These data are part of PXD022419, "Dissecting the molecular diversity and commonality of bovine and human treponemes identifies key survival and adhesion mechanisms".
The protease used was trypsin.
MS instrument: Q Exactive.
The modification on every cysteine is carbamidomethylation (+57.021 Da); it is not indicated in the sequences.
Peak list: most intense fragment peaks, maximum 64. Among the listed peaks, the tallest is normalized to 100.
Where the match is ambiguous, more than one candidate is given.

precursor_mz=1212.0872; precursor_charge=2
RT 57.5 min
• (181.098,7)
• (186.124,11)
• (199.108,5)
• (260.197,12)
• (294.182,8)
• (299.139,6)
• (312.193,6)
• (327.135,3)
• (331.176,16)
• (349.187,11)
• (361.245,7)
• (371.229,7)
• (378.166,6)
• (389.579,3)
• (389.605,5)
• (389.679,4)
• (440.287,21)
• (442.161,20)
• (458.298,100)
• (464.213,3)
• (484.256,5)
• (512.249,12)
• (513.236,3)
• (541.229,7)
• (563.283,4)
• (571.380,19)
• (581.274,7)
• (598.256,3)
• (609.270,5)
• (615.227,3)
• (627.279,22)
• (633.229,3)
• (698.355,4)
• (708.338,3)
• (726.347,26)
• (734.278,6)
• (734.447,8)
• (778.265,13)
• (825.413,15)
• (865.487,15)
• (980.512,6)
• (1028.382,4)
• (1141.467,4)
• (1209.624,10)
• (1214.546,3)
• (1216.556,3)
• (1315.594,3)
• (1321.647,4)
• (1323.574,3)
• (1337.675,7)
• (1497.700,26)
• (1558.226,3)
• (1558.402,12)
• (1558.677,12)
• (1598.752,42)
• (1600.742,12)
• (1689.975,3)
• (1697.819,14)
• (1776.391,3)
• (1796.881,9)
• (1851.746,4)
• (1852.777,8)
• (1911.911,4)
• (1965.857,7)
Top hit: GKYYDVVTCQTQDMYLPTLK - 99%
PTMs: only the fixed ones | Molecular formula: C108H167N25O34S2 | Precursor mass error: +2.1 ppm | Explained intensity: 82% | Precursor neutral mass: 2422.160 Da | Stretches of unproven order: G1-K2, L19-K20
Annotation: 181.10 (internal PT-18) | 186.12 (b2) | 199.11 (internal PT) | 260.20 (y2) | 294.18 (internal LPT-18) | 299.14 (internal YY-28) | 312.19 (internal LPT) | 327.14 (internal YY) | 331.18 (b3-18) | 349.19 (b3) | 361.25 (y3) | 378.17 (internal YDV) | 440.29 (y4-18) | 442.16 (internal YYD) | 458.30 (y4) | 484.26 (a4) | 512.25 (b4) | 541.23 (internal YYDV) | 571.38 (y5) | 609.27 (b5-18) | 627.28 (b5) | 698.36 (a6) | 708.34 (b6-18) | 726.35 (b6) | 734.45 (y6) | 825.41 (b7) | 865.49 (y7) | 980.51 (y8) | 1209.62 (y10) | 1214.55 (b10) | 1315.59 (b11) | 1337.68 (y11) | 1497.70 (y12) | 1558.68 (b13) | 1598.75 (y13) | 1697.82 (y14) | 1796.88 (y15) | 1852.78 (b15) | 1911.91 (y16) | 1965.86 (b16)